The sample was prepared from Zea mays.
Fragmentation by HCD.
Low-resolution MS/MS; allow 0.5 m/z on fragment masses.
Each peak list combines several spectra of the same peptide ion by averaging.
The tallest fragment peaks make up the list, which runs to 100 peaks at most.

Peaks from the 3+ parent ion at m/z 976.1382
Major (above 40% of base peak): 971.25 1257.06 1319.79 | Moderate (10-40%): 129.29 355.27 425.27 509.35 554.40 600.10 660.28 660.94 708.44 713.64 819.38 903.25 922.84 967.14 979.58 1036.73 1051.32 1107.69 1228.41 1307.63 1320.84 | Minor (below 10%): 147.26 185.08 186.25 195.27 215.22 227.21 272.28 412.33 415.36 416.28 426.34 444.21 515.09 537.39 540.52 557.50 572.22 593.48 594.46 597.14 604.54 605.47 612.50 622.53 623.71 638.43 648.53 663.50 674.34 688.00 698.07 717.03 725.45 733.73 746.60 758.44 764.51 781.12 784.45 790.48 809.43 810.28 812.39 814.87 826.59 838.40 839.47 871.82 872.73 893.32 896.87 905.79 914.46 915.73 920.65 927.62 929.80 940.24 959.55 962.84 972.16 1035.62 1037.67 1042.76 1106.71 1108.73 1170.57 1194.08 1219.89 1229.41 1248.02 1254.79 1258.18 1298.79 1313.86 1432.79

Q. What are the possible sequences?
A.
  VDVTGPEQC[Carbamidomethyl]PPEGKLPDAGPSSPADHLR - 0.99

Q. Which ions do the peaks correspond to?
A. b2 (215.22), b4 (415.36), y3 (425.27), y3 M+1 (426.34), y4 (540.52), y11(2+) (554.40), y5-H2O (593.48), y6 (708.44), y14(2+) (717.03), y23(3+) (819.38), b8 (826.59), y24(3+) (838.40), y18(2+) (922.84), y19(2+) (971.25), y9 (979.58), y10 (1036.73), y10 M+1 (1037.67), y20(2+) (1051.32), y11 (1107.69), y11 M+1 (1108.73), y23(2+) (1228.41), y24(2+) (1257.06), y13 (1319.79), y13 M+1 (1320.84), y14 (1432.79)

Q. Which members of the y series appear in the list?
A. y3, y4, y6, y9, y10, y11, y13, y14, y18, y19, y20, y23 and y24.

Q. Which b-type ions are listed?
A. b2, b4 and b8.

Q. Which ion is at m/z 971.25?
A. mz=971.25; ion=y19(2+); description=the last 19 residues (PPEGKLPDAGPSSPADHLR), charge 2+